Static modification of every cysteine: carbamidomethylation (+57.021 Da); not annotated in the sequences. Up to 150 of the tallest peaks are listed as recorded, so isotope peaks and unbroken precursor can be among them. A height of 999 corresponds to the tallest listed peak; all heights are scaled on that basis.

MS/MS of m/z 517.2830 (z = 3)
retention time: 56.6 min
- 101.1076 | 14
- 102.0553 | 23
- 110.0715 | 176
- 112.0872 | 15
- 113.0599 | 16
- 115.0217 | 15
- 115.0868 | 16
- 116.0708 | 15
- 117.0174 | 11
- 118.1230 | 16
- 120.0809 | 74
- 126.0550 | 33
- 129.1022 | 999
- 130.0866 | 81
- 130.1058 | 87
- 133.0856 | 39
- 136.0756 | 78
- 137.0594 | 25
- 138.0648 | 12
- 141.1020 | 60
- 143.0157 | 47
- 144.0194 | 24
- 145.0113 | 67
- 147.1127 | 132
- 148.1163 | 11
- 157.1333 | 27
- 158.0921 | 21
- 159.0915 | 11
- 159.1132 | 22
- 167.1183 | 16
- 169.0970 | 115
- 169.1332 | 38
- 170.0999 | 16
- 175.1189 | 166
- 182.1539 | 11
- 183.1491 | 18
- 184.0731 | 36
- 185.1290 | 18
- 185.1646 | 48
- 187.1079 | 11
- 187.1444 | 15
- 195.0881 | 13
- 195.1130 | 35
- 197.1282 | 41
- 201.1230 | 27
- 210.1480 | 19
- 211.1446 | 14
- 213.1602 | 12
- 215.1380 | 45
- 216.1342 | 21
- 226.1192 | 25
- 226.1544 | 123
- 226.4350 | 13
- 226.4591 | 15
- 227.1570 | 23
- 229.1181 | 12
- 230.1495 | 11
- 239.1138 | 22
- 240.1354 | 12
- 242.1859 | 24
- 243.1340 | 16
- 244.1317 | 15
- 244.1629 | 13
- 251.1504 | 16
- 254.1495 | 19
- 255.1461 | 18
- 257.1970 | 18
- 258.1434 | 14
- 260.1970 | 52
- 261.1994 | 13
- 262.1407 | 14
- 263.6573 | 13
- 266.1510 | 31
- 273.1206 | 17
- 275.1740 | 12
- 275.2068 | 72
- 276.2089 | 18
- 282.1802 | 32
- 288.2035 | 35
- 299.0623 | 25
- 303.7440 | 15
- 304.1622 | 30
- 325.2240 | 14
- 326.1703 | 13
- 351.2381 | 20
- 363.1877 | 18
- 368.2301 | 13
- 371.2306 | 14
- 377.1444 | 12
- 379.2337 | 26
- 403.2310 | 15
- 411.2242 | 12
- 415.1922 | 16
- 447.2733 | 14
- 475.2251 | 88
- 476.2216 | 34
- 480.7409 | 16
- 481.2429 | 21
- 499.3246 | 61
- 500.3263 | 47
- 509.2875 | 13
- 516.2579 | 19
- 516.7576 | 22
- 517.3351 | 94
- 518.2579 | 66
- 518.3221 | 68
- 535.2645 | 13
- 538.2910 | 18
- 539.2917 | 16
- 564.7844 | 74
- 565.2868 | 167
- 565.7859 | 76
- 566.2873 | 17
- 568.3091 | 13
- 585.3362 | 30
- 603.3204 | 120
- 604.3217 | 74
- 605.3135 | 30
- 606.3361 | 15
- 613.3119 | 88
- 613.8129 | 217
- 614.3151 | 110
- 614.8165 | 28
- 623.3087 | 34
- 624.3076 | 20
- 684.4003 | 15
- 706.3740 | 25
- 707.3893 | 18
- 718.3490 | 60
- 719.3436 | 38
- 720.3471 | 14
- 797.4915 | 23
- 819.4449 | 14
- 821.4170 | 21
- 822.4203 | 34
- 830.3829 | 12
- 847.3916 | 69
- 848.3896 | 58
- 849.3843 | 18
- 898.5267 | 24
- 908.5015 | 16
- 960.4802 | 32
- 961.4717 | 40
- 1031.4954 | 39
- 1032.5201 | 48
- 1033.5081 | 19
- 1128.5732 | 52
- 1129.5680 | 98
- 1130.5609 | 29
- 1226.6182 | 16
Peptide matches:
1) VPKPPAIEDKGNER - 99%
PTMs: none | Elemental formula: C67H112N20O22 | Error: +0.8 ppm | Share of listed intensity explained: 17% | Bonds covered: 10 of 13 | Protein's organism: Drosophila melanogaster | Neutral mass: 1548.827 Da | Order not shown by the fragments: V1-P2, P5-A6, G11-N12
Ion assignments:
y1 +R 175.1189
y2 +E 304.1622
y4 +GN 475.2251
y5 +K 603.3204
y6 +D 718.3490
y7 +E 847.3916
y8 +I 960.4802
y8 2+ 480.7409
y10 +PA 1128.5732
y10 2+ 564.7844
y11 2+ +P 613.3119
b2 +VP 197.1282
b3 +K 325.2240
y1-NH3 158.0921
y7-H2O 2+ 415.1922
a2 169.1332
imm(K) 101.1076
imm(E) 102.0553
imm(R-NH3) 112.0872
y5 M+1 604.3217
y7 M+1 848.3896

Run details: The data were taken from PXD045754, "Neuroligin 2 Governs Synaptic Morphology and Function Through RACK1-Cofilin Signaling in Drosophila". Sample species: Drosophila melanogaster. Recorded for this sample: extract: affinity pull-down. Proteolytic enzyme: trypsin. Mass spectrometer Q Exactive, fragmentation HCD.